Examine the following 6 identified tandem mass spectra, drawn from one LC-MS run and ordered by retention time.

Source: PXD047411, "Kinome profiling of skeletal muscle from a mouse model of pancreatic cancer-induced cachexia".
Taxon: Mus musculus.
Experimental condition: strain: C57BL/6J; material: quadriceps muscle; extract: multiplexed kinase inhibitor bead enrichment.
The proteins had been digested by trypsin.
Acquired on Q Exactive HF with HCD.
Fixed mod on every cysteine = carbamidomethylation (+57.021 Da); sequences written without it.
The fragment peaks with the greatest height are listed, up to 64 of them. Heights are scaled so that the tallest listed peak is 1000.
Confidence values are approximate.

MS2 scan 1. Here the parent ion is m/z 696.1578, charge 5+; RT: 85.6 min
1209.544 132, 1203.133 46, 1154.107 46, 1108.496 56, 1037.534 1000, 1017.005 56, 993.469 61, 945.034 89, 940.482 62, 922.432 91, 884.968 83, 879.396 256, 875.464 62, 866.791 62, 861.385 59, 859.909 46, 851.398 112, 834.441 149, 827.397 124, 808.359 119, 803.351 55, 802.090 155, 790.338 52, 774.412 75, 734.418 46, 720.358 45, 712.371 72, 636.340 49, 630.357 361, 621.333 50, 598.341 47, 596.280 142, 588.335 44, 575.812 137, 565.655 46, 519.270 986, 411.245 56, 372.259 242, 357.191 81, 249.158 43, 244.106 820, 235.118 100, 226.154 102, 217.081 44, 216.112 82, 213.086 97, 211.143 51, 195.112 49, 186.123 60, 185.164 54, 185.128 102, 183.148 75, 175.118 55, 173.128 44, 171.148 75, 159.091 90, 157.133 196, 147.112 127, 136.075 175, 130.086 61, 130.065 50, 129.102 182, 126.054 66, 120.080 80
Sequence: HPFDVPDAPPPPNIVDVRHDSVSLTWTDPKK
ID confidence: 0.90
Peaks accounted for:
1209.544 132 n/a, 1203.133 46 n/a, 1154.107 46 y20^2+, 1108.496 56 n/a, 1037.534 1000 n/a, 1017.005 56 n/a, 993.469 61 n/a, 945.034 89 n/a, 940.482 62 n/a, 922.432 91 n/a, 884.968 83 y15^2+, 879.396 256 b8, 875.464 62 y7, 866.791 62 y23^3+, 861.385 59 b8-H2O, 859.909 46 n/a, 851.398 112 a8, 834.441 149 y22^3+, 827.397 124 n/a, 808.359 119 b7, 803.351 55 n/a, 802.090 155 y21^3+, 790.338 52 n/a, 774.412 75 y6, 734.418 46 n/a, 720.358 45 n/a, 712.371 72 n/a, 636.340 49 n/a, 630.357 361 n/a, 621.333 50 n/a, 598.341 47 n/a, 596.280 142 b5, 588.335 44 y5, 575.812 137 n/a, 565.655 46 n/a, 519.270 986 n/a, 411.245 56 n/a, 372.259 242 y3, 357.191 81 n/a, 249.158 43 n/a, 244.106 820 n/a, 235.118 100 b2, 226.154 102 n/a, 217.081 44 n/a, 216.112 82 n/a, 213.086 97 n/a, 211.143 51 n/a, 195.112 49 n/a, 186.123 60 n/a, 185.164 54 n/a, 185.128 102 n/a, 183.148 75 n/a, 175.118 55 n/a, 173.128 44 n/a, 171.148 75 n/a, 159.091 90 immonium W, 157.133 196 n/a, 147.112 127 y1, 136.075 175 n/a, 130.086 61 y1-NH3, 130.065 50 n/a, 129.102 182 y1-H2O, 126.054 66 n/a, 120.080 80 immonium F

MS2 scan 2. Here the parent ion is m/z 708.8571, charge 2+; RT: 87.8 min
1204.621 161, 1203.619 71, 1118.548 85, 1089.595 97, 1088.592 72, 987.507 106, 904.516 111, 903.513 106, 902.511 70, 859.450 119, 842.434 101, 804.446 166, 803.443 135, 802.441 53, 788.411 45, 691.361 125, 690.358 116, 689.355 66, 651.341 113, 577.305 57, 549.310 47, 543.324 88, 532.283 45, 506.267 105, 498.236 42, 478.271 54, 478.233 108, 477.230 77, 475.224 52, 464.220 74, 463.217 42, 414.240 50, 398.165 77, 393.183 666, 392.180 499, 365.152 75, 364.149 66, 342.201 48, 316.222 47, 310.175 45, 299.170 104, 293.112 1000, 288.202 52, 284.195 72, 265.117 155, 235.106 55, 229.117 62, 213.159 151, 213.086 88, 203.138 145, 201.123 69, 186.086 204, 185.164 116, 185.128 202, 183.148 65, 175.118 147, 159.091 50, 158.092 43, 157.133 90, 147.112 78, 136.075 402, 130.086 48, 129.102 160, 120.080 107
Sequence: ANLMQAEIEELR
ID confidence: 0.90
Peaks accounted for:
1204.621 161 n/a, 1203.619 71 n/a, 1118.548 85 y9, 1089.595 97 n/a, 1088.592 72 n/a, 987.507 106 y8, 904.516 111 n/a, 903.513 106 n/a, 902.511 70 n/a, 859.450 119 y7, 842.434 101 n/a, 804.446 166 n/a, 803.443 135 n/a, 802.441 53 n/a, 788.411 45 y6, 691.361 125 n/a, 690.358 116 n/a, 689.355 66 n/a, 651.341 113 n/a, 577.305 57 n/a, 549.310 47 n/a, 543.324 88 n/a, 532.283 45 n/a, 506.267 105 n/a, 498.236 42 n/a, 478.271 54 n/a, 478.233 108 n/a, 477.230 77 n/a, 475.224 52 n/a, 464.220 74 n/a, 463.217 42 n/a, 414.240 50 n/a, 398.165 77 n/a, 393.183 666 n/a, 392.180 499 n/a, 365.152 75 n/a, 364.149 66 n/a, 342.201 48 n/a, 316.222 47 n/a, 310.175 45 n/a, 299.170 104 b3, 293.112 1000 n/a, 288.202 52 y2, 284.195 72 n/a, 265.117 155 n/a, 235.106 55 n/a, 229.117 62 n/a, 213.159 151 n/a, 213.086 88 n/a, 203.138 145 n/a, 201.123 69 n/a, 186.086 204 b2, 185.164 116 n/a, 185.128 202 n/a, 183.148 65 n/a, 175.118 147 y1, 159.091 50 n/a, 158.092 43 a2, 157.133 90 n/a, 147.112 78 n/a, 136.075 402 n/a, 130.086 48 n/a, 129.102 160 n/a, 120.080 107 n/a

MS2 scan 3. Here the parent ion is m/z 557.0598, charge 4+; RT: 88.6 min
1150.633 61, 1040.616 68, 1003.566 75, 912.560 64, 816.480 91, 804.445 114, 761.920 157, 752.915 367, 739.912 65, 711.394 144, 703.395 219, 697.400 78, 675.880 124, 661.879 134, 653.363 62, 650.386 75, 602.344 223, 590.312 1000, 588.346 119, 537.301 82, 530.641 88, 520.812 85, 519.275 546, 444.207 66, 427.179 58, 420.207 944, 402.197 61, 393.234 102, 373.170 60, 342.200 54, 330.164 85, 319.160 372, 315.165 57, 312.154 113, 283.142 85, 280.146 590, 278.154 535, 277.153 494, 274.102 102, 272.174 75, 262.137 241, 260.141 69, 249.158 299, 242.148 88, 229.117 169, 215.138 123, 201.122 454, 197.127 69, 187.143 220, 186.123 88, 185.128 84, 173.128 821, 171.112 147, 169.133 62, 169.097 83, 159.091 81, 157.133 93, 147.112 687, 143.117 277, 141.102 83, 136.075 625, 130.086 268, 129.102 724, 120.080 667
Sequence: TVNTKRVIQYFATIAVTGDK
ID confidence: 0.99
Peaks accounted for:
1150.633 61 n/a, 1040.616 68 b9, 1003.566 75 n/a, 912.560 64 b8, 816.480 91 n/a, 804.445 114 y8, 761.920 157 b13^2+, 752.915 367 b13-H2O^2+, 739.912 65 n/a, 711.394 144 b12^2+, 703.395 219 y7, 697.400 78 n/a, 675.880 124 b11^2+, 661.879 134 n/a, 653.363 62 n/a, 650.386 75 n/a, 602.344 223 b10^2+, 590.312 1000 y6, 588.346 119 n/a, 537.301 82 n/a, 530.641 88 n/a, 520.812 85 b9^2+, 519.275 546 y5, 444.207 66 n/a, 427.179 58 n/a, 420.207 944 y4, 402.197 61 y4-H2O, 393.234 102 n/a, 373.170 60 internal VTGD, 342.200 54 n/a, 330.164 85 n/a, 319.160 372 y3, 315.165 57 b3, 312.154 113 n/a, 283.142 85 n/a, 280.146 590 n/a, 278.154 535 n/a, 277.153 494 n/a, 274.102 102 internal TGD, 272.174 75 n/a, 262.137 241 y2, 260.141 69 y5^2+, 249.158 299 n/a, 242.148 88 internal IQ, 229.117 169 n/a, 215.138 123 internal TI, 201.122 454 b2, 197.127 69 internal TI-H2O, 187.143 220 internal TI-CO, 186.123 88 n/a, 185.128 84 internal IA, 173.128 821 a2, 171.112 147 internal AV, 169.133 62 n/a, 169.097 83 n/a, 159.091 81 n/a, 157.133 93 internal IA-CO, 147.112 687 y1, 143.117 277 internal AV-CO, 141.102 83 n/a, 136.075 625 immonium Y, 130.086 268 y1-NH3, 129.102 724 y1-H2O, 120.080 667 immonium F

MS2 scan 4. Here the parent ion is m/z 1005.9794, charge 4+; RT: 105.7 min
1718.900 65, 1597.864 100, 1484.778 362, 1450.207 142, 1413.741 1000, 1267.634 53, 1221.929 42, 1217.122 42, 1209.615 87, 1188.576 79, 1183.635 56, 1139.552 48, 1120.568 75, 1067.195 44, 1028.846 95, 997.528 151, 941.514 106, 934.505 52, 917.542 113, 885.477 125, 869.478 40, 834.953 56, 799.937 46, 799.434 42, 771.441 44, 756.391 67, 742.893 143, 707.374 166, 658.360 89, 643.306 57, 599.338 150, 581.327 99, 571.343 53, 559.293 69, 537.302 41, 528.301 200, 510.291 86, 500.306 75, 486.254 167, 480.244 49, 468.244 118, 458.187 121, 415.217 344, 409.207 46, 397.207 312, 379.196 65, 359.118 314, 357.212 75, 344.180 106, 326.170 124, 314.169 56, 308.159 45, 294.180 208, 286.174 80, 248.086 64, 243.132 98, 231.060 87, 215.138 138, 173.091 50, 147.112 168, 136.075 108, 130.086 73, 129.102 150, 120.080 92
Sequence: DDQVFSMNPPKYDKIEDMAMMTHLHEPAVLYNLK
ID confidence: 0.90
Peaks accounted for:
1718.900 65 n/a, 1597.864 100 n/a, 1484.778 362 n/a, 1450.207 142 n/a, 1413.741 1000 n/a, 1267.634 53 n/a, 1221.929 42 n/a, 1217.122 42 n/a, 1209.615 87 n/a, 1188.576 79 y30^3+, 1183.635 56 y10, 1139.552 48 y29^3+, 1120.568 75 n/a, 1067.195 44 n/a, 1028.846 95 y26^3+, 997.528 151 n/a, 941.514 106 n/a, 934.505 52 n/a, 917.542 113 y8, 885.477 125 n/a, 869.478 40 n/a, 834.953 56 n/a, 799.937 46 n/a, 799.434 42 n/a, 771.441 44 n/a, 756.391 67 n/a, 742.893 143 n/a, 707.374 166 n/a, 658.360 89 n/a, 643.306 57 n/a, 599.338 150 n/a, 581.327 99 n/a, 571.343 53 n/a, 559.293 69 n/a, 537.302 41 y4, 528.301 200 n/a, 510.291 86 n/a, 500.306 75 n/a, 486.254 167 n/a, 480.244 49 n/a, 468.244 118 n/a, 458.187 121 b4, 415.217 344 n/a, 409.207 46 n/a, 397.207 312 n/a, 379.196 65 n/a, 359.118 314 b3, 357.212 75 y3-NH3, 344.180 106 n/a, 326.170 124 n/a, 314.169 56 n/a, 308.159 45 n/a, 294.180 208 n/a, 286.174 80 n/a, 248.086 64 n/a, 243.132 98 n/a, 231.060 87 b2, 215.138 138 n/a, 173.091 50 n/a, 147.112 168 y1, 136.075 108 immonium Y, 130.086 73 y1-NH3, 129.102 150 y1-H2O, 120.080 92 immonium F

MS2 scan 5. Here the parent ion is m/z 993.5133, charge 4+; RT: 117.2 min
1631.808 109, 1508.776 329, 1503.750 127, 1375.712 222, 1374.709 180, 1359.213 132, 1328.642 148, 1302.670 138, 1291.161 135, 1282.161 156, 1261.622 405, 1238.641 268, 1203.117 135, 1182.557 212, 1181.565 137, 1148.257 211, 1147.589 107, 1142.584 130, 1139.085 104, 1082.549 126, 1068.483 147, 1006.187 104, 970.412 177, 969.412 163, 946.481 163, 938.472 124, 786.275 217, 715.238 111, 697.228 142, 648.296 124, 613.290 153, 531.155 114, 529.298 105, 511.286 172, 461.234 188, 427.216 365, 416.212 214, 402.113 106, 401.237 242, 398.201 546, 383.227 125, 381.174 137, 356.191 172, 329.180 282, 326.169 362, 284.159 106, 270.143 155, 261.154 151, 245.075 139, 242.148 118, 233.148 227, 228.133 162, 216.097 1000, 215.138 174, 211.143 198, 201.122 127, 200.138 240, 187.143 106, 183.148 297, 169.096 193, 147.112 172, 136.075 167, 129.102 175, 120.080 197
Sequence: TNISLPLDTPAMLQAQINALQISNKLYQKDWDEAK
ID confidence: 0.90
Peaks accounted for:
1631.808 109 n/a, 1508.776 329 y26^2+, 1503.750 127 n/a, 1375.712 222 n/a, 1374.709 180 n/a, 1359.213 132 y23^2+, 1328.642 148 n/a, 1302.670 138 y22^2+, 1291.161 135 n/a, 1282.161 156 n/a, 1261.622 405 n/a, 1238.641 268 y21^2+, 1203.117 135 y20^2+, 1182.557 212 n/a, 1181.565 137 n/a, 1148.257 211 y30^3+, 1147.589 107 n/a, 1142.584 130 n/a, 1139.085 104 y19^2+, 1082.549 126 y18^2+, 1068.483 147 n/a, 1006.187 104 y26^3+, 970.412 177 n/a, 969.412 163 n/a, 946.481 163 n/a, 938.472 124 b9-NH3, 786.275 217 n/a, 715.238 111 n/a, 697.228 142 n/a, 648.296 124 y5, 613.290 153 n/a, 531.155 114 n/a, 529.298 105 b5, 511.286 172 b5-H2O, 461.234 188 n/a, 427.216 365 internal PLDT, 416.212 214 b4, 402.113 106 n/a, 401.237 242 n/a, 398.201 546 b4-H2O, 383.227 125 n/a, 381.174 137 n/a, 356.191 172 internal QIN, 329.180 282 b3, 326.169 362 internal PLD, 284.159 106 n/a, 270.143 155 internal TPA, 261.154 151 n/a, 245.075 139 n/a, 242.148 118 n/a, 233.148 227 n/a, 228.133 162 n/a, 216.097 1000 b2, 215.138 174 n/a, 211.143 198 n/a, 201.122 127 y2-NH3, 200.138 240 y2-H2O, 187.143 106 n/a, 183.148 297 n/a, 169.096 193 n/a, 147.112 172 y1, 136.075 167 immonium Y, 129.102 175 y1-H2O, 120.080 197 n/a

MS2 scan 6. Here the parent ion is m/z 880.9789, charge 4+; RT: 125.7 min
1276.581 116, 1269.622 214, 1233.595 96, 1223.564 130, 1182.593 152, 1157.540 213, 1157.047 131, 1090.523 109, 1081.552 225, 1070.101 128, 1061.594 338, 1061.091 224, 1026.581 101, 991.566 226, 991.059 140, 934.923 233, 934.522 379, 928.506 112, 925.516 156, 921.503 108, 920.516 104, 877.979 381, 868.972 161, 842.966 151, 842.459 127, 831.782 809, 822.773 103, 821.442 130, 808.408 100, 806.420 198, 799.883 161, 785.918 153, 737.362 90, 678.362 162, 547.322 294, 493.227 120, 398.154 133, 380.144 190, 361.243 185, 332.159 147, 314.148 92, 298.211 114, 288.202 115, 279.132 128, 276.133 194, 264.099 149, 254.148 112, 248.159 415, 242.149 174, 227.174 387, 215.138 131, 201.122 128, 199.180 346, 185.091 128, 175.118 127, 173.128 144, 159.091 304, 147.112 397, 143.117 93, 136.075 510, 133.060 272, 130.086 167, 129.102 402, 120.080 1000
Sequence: IIAPPERKYSVWIGGSILASLSTFQQMWITK
ID confidence: 0.99
Peaks accounted for:
1276.581 116 n/a, 1269.622 214 y10, 1233.595 96 n/a, 1223.564 130 n/a, 1182.593 152 y9, 1157.540 213 n/a, 1157.047 131 n/a, 1090.523 109 n/a, 1081.552 225 y8, 1070.101 128 b20^2+, 1061.594 338 b20-H2O^2+ M+1, 1061.091 224 b20-H2O^2+, 1026.581 101 b19^2+, 991.566 226 b18^2+ M+1, 991.059 140 b18^2+, 934.923 233 n/a, 934.522 379 b17^2+, 928.506 112 n/a, 925.516 156 b17-H2O^2+, 921.503 108 n/a, 920.516 104 n/a, 877.979 381 b16^2+, 868.972 161 b16-H2O^2+, 842.966 151 n/a, 842.459 127 n/a, 831.782 809 n/a, 822.773 103 n/a, 821.442 130 n/a, 808.408 100 n/a, 806.420 198 y6, 799.883 161 n/a, 785.918 153 n/a, 737.362 90 n/a, 678.362 162 y5, 547.322 294 y4, 493.227 120 n/a, 398.154 133 n/a, 380.144 190 n/a, 361.243 185 y3, 332.159 147 n/a, 314.148 92 n/a, 298.211 114 b3, 288.202 115 n/a, 279.132 128 n/a, 276.133 194 internal FQ, 264.099 149 n/a, 254.148 112 n/a, 248.159 415 y2, 242.149 174 n/a, 227.174 387 b2, 215.138 131 internal IT, 201.122 128 internal SI, 199.180 346 a2, 185.091 128 n/a, 175.118 127 n/a, 173.128 144 internal SI-CO, 159.091 304 immonium W, 147.112 397 y1, 143.117 93 n/a, 136.075 510 immonium Y, 133.060 272 n/a, 130.086 167 y1-NH3, 129.102 402 y1-H2O, 120.080 1000 immonium F